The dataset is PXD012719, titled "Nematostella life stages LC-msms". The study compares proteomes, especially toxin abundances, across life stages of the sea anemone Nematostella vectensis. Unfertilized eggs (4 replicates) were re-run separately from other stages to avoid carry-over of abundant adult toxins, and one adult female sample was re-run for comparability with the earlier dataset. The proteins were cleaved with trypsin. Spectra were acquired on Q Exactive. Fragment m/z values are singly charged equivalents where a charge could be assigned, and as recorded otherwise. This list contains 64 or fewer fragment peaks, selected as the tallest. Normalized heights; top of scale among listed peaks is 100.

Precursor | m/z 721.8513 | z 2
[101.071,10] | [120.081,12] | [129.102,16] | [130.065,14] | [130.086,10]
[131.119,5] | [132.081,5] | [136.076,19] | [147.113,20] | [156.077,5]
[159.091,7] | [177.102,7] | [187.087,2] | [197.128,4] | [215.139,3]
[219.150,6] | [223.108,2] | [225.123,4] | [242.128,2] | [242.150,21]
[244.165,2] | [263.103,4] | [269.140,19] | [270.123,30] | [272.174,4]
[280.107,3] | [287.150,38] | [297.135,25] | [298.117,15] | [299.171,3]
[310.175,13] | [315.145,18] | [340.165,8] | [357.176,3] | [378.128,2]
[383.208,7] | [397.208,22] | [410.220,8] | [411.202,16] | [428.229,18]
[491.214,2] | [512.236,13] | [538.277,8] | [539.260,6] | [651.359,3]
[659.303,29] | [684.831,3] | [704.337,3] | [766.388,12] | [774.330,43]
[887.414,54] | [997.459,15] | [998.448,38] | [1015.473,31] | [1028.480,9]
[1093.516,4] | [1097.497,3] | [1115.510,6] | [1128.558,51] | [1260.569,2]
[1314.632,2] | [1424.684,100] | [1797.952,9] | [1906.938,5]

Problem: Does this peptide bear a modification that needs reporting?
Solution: None to report.

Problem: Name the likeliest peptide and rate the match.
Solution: QWLQLDFDSYK, 0.99

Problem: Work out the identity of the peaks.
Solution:
y7	887.41
y9	1128.56
y6	774.33
a2	287.15
y8-NH3	998.45
y8	1015.47
y5	659.30
b2-H2O	297.14
y3	397.21
int. LQ	242.15
y1	147.11
imm Y	136.08
b3	428.23
b2	315.15
y1-H2O	129.10
b3-NH3	411.20
y8-H2O	997.46
b2-NH3	298.12
y2	310.18
y4	512.24
b6-H2O	766.39
imm F	120.08
y1-NH3	130.09
a1	101.07
b8-H2O	1028.48
b4-H2O	538.28
b3-H2O	410.22
imm W	159.09
b9-H2O	1115.51
b4-NH3	539.26
int. DF	263.10
b5-H2O	651.36
int. QLD	357.18
y10	1314.63
int. DFD	378.13
int. LDFD	491.21